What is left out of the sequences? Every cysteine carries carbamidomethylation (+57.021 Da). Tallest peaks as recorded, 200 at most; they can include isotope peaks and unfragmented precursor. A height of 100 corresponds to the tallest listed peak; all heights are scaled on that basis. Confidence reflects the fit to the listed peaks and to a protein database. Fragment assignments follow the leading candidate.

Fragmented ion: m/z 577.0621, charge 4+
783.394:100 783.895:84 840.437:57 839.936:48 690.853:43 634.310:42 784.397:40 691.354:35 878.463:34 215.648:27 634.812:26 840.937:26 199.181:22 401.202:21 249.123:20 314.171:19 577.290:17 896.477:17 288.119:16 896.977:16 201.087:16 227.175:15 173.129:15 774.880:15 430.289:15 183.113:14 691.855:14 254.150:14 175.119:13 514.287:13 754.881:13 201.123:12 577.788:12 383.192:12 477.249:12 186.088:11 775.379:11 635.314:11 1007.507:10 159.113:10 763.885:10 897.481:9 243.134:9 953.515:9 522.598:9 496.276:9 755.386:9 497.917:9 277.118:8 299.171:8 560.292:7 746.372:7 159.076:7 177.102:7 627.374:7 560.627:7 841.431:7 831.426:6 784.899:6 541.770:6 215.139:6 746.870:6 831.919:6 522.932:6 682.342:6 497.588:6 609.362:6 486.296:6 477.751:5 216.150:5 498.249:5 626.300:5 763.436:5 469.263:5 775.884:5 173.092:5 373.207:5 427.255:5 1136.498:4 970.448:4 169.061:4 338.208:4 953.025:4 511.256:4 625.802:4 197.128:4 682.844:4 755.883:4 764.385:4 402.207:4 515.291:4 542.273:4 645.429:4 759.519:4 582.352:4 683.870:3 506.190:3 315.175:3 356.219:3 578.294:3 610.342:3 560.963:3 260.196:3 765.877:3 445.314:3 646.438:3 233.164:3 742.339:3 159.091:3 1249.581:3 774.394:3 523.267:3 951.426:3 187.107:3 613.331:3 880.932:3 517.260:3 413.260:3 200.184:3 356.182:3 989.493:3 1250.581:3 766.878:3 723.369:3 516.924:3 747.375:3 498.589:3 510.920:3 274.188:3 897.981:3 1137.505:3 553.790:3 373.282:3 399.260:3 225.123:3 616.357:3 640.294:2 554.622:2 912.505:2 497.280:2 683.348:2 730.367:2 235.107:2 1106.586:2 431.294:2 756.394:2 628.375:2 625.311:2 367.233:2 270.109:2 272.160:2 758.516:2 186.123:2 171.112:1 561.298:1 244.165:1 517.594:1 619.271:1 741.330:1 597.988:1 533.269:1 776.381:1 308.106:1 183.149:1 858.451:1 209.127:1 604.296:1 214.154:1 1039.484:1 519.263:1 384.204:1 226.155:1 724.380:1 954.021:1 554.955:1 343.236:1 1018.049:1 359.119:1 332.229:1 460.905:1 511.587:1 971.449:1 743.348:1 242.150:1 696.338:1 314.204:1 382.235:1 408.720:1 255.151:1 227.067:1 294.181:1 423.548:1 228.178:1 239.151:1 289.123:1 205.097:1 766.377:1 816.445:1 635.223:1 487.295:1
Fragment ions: y(1) = 175.119, y(3) = 430.289, y(3)²⁺ = 215.648, y(5) = 616.357, y(7)²⁺ = 408.720, y(8)²⁺ = 477.249, y(9)²⁺ = 541.770, y(11)²⁺ = 634.310, y(12)²⁺ = 690.853, y(12)³⁺ = 460.905, y(13)²⁺ = 754.881, y(14)²⁺ = 783.394, y(14)³⁺ = 522.598, y(15)²⁺ = 839.936, y(15)³⁺ = 560.292, y(16)²⁺ = 896.477, y(16)³⁺ = 597.988, y(17)²⁺ = 953.025, b(2) = 201.123, b(3) = 272.160, b(4) = 401.202, b(5) = 514.287, b(6) = 627.374, y(3)-NH3 = 413.260, y(11)-H2O²⁺ = 625.311, y(11)-NH3²⁺ = 625.802, y(12)-NH3²⁺ = 682.342, y(13)-NH3²⁺ = 746.372, y(14)-H2O²⁺ = 774.394, y(14)-NH3²⁺ = 774.880, y(15)-NH3²⁺ = 831.426, b(2)-H2O = 183.113, b(3)-H2O = 254.150, b(4)-H2O = 383.192, b(5)-H2O = 496.276, b(6)-H2O = 609.362, a(2) = 173.129, a(3) = 244.165, a(4) = 373.207, a(5) = 486.296, int(SA) = 159.076, int(LG) = 171.112, int(AE-CO) = 173.092, int(GQ) = 186.088, int(LL-CO) = 199.181, int(AE) = 201.087, int(QL-CO) = 214.154, int(EL-CO) = 215.139, int(EL-H2O) = 225.123, int(LL) = 227.175, int(QL) = 242.150, int(EL) = 243.134, int(SAE-H2O) = 270.109, int(SAE) = 288.119, int(LGQ) = 299.171, int(AEL) = 314.171, int(ELL-H2O) = 338.208, int(ELL) = 356.219, int(AELL) = 427.255, int(LL-CO) 13C = 200.184, y(3)²⁺ 13C = 216.150, int(LL) 13C = 228.178, b(3)-H2O 13C = 255.151, int(SAE) 13C = 289.123, int(AEL) 13C = 315.175, b(4) 13C = 402.207, y(3) 13C = 431.294, y(8)²⁺ 13C = 477.751, a(5) 13C = 487.295, b(5)-H2O 13C = 497.280, b(5) 13C = 515.291, y(14)³⁺ 13C = 522.932, y(14)³⁺ 13C2 = 523.267, y(9)²⁺ 13C = 542.273, y(15)³⁺ 13C = 560.627, y(15)³⁺ 13C2 = 560.963, y(15)³⁺ 13C3 = 561.298, y(11)-NH3²⁺ 13C = 626.300, b(6) 13C = 628.375, y(11)²⁺ 13C = 634.812, y(11)²⁺ 13C2 = 635.314, y(12)-NH3²⁺ 13C = 682.844, y(12)-NH3²⁺ 13C2 = 683.348, y(12)²⁺ 13C = 691.354, y(12)²⁺ 13C2 = 691.855, y(13)-NH3²⁺ 13C = 746.870, y(13)-NH3²⁺ 13C2 = 747.375, y(13)²⁺ 13C = 755.386, y(13)²⁺ 13C2 = 755.883, y(14)-NH3²⁺ 13C = 775.379, y(14)-NH3²⁺ 13C2 = 775.884, y(14)-NH3²⁺ 13C3 = 776.381, y(14)²⁺ 13C = 783.895, y(14)²⁺ 13C2 = 784.397, y(14)²⁺ 13C3 = 784.899, y(15)²⁺ 13C = 840.437, y(15)²⁺ 13C2 = 840.937, y(15)²⁺ 13C3 = 841.431, y(16)²⁺ 13C = 896.977, y(16)²⁺ 13C2 = 897.481, y(16)²⁺ 13C3 = 897.981
Sequences that fit:
1. LSAELLLGQLNAEHAEADVRR (99%)
Molecular formula: C98H165N31O33
Share of listed intensity explained: 76%
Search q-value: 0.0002
Protein: TGF-beta-activated kinase 1 and MAP3K7-binding protein 1 (TAB1, Q15750)
Residues: 84-104
Neutral mass: 2304.219 Da

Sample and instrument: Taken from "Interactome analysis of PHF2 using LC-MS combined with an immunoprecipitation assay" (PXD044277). Sample organism: Homo sapiens. Sample conditions: strain: HepG2; material: cells; genotype: overexpression of Flag/SBP-tagged PHF2; extract: anti-Flag affinity pull-down; treatment: bait: Flag/SBP-PHF2. The protein sample was treated with trypsin for digestion. Instrument: Q Exactive, HCD.